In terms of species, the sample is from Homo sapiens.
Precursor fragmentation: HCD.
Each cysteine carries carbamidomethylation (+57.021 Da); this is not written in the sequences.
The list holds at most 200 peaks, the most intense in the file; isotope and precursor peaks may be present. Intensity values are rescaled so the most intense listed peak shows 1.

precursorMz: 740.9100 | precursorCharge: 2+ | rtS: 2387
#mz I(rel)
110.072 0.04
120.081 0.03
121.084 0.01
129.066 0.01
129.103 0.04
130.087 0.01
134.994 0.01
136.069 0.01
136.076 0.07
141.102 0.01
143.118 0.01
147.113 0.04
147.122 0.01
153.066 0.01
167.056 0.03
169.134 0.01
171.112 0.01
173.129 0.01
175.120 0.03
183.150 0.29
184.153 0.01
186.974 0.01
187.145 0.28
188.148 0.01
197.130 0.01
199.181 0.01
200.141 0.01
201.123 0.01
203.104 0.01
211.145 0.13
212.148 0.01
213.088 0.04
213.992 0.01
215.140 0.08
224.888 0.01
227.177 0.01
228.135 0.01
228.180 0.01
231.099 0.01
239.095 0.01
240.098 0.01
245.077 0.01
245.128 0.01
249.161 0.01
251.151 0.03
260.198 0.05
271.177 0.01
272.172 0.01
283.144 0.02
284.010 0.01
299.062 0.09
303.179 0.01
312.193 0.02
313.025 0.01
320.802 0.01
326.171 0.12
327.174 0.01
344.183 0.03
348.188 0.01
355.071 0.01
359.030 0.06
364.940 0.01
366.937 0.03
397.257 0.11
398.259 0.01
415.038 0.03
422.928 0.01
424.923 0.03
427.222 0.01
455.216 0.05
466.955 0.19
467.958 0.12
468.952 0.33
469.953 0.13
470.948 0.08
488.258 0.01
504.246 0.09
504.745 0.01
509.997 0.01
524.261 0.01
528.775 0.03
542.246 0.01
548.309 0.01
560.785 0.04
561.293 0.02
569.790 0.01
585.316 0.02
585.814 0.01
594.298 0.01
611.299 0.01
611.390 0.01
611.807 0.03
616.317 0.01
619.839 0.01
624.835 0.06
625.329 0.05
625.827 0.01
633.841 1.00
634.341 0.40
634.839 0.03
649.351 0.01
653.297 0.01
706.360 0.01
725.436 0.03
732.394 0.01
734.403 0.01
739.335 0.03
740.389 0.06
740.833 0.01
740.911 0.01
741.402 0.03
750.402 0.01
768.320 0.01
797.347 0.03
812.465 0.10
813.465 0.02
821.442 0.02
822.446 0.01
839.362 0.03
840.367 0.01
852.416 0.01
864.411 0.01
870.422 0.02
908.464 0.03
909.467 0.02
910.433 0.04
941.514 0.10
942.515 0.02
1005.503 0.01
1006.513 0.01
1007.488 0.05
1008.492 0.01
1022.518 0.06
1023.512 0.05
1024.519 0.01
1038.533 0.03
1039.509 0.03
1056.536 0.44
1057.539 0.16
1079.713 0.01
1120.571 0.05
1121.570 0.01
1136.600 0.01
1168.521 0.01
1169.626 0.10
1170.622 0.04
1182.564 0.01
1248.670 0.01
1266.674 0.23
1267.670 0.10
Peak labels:
mz,ion
633.841,y11++
1056.536,y9
634.341,y11++ 13C
183.150,internal LP-CO
187.145,a2
1266.674,y11
1057.539,y9 13C
211.145,internal LP
326.171,internal PID
397.257,y3
1267.670,y11 13C
812.465,y7
941.514,y8
1169.626,y10
215.140,b2
624.835,y11-H2O++
260.198,y2
455.216,internal PIDE
625.329,y11-NH3++
1170.622,y10 13C
110.072,imm(H)
147.113,y1
129.103,y1-H2O
634.839,y11++ 13C2
725.436,y6
1038.533,y9-H2O
251.151,internal IH
528.775,y9++
1039.509,y9-NH3
870.422,b8
942.515,y8 13C
585.316,y10++
312.193,b3
813.465,y7 13C
184.153,internal LP-CO 13C
611.390,y5
852.416,b8-H2O
542.246,internal PIDES
1248.670,y11-H2O
625.827,y11-NH3++ 13C
188.148,a2 13C
130.087,y1-NH3
327.174,internal PID 13C
398.259,y3 13C
245.077,internal DE
585.814,y10++ 13C
732.394,precursor-NH3++
740.911,precursor++
212.148,internal LP 13C
197.130,b2-H2O
Possible sequences:
1. TLPIDESNTIHLK: high, 99%
Elemental formula: C65H109N17O22
Precursor error: +8.2 ppm
Protein match: GATOR1 complex protein NPRL2 (NPRL2, Q8WTW4)
Measured neutral mass: 1479.805 Da
Order not fixed by the main ion series: T1-L2, T9-I10